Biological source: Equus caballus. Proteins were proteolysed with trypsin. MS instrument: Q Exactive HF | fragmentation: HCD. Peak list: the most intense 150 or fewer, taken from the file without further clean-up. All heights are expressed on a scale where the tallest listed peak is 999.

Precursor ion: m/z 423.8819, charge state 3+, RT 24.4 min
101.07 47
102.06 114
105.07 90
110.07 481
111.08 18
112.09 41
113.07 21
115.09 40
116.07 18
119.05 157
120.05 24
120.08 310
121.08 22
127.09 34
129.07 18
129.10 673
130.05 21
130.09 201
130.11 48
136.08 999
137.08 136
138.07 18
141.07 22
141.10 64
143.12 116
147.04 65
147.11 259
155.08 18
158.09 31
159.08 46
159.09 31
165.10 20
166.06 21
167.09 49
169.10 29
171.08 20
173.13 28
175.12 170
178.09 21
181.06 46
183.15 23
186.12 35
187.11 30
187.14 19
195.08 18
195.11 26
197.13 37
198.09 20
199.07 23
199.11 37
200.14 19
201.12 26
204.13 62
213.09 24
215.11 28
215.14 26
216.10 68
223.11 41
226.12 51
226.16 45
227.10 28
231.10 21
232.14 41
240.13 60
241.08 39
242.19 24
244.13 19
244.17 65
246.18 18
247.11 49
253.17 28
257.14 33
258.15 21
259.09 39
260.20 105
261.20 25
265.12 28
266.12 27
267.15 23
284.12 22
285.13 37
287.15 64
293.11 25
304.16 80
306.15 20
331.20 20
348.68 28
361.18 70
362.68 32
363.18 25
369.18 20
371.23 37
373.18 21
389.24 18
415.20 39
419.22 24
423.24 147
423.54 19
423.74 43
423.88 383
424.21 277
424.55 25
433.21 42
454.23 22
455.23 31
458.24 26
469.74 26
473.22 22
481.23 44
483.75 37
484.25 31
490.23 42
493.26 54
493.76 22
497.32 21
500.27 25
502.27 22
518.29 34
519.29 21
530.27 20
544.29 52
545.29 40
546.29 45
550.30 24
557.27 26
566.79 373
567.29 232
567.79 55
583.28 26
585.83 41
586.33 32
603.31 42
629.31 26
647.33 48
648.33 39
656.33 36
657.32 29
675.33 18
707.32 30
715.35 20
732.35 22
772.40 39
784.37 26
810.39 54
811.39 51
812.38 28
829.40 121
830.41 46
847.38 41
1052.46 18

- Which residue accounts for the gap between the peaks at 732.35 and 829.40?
  gap=97.05; residue=proline (P); residue mass=97.05

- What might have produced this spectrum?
  HFRPE[+57.0215]LEER (confidence 85%); else none of these (confidence 15%)

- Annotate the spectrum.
  175.12 (y1) | 304.16 (y2) | 433.21 (y3) | 546.29 (y4) | 732.35 (y5) | 829.40 (y6) | 415.20 (y6^2) | 493.26 (y7^2) | 566.79 (y8^2) | 285.13 (b2) | 362.68 (b5^2) | 419.22 (b6^2) | 483.75 (b7^2) | 158.09 (y1-NH3) | 812.38 (y6-NH3) | 707.32 (b5-NH3) | 257.14 (a2) | 423.88 (precursor^3) | 102.06 (imm(E)) | 110.07 (imm(H)) | 112.09 (imm(R-NH3)) | 120.08 (imm(F)) | 111.08 (imm(H) 13C) | 121.08 (imm(F) 13C) | 363.18 (b5^2 13C) | 424.21 (precursor^3 13C) | 424.55 (precursor^3 13C2) | 484.25 (b7^2 13C) | 567.29 (y8^2 13C) | 567.79 (y8^2 13C2) | 830.41 (y6 13C)

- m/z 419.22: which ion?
  The ion b6^2 gives the peak at m/z 419.22; it corresponds to the first 6 residues (HFRPEL), charge 2+.

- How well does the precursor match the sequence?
  The calculated value is m/z 423.8827, and the resulting error is -1.8 ppm.

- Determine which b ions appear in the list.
  b2, b5, b6 and b7.